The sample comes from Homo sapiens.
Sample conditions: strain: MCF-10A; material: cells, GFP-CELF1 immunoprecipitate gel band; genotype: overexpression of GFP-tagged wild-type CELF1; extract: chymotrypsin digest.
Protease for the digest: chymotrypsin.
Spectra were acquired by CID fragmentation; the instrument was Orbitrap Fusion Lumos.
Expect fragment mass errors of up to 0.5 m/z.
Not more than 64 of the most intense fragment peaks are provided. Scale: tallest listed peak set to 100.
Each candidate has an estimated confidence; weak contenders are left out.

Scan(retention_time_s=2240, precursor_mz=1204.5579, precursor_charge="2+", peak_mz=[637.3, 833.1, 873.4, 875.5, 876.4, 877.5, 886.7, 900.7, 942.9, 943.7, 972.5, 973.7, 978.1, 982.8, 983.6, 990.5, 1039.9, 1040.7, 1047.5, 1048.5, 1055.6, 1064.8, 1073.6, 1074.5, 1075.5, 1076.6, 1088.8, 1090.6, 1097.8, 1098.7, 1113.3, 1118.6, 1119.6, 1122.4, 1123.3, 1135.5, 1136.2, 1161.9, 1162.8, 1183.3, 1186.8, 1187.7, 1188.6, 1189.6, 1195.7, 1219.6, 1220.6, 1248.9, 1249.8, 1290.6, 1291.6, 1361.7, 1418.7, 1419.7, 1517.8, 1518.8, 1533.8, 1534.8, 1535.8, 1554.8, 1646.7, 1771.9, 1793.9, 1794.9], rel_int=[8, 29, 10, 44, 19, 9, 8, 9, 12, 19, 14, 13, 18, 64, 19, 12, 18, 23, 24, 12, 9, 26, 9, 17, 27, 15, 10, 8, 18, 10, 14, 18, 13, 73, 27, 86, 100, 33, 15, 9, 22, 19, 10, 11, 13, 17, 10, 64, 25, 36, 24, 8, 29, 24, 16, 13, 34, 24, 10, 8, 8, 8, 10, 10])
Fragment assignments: y6 (637.3) | y8 (875.5) | y10 (1047.5) | y12 (1219.6) | y13 (1290.6) | y14 (1418.7) | y15 (1517.8) | y16 (1646.7) | y17 (1793.9) | y19 2+ (982.8) | y21 2+ (1097.8) | b11 (1189.6) | b13 (1361.7) | b15 (1533.8) | b17 (1771.9) | b22 2+ (1122.4) | b8-H2O (873.4) | b9-H2O (972.5) | a10 (1090.6) | b9 or y9 (990.5) | b10 or y11 (1118.6) | parent-H2O 2+ (1195.7) | y8 iso1 (876.4) | y10 iso1 (1048.5) | y12 iso1 (1220.6) | y13 iso1 (1291.6) | y14 iso1 (1419.7) | y15 iso1 (1518.8) | b15 iso1 (1534.8) | y17 iso1 (1794.9)
Call: TIDDGIFEVKATAGDTHLGGEDF
Certainty: secure
Calculated mass: 2407.1179 Da | Precursor error: -6.9 ppm | Explained intensity: 45% | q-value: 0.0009 | Order not fixed by the main ion series: T1-I2, G5-I6, T12-A13, G14-D15, T16-H17, L18-D22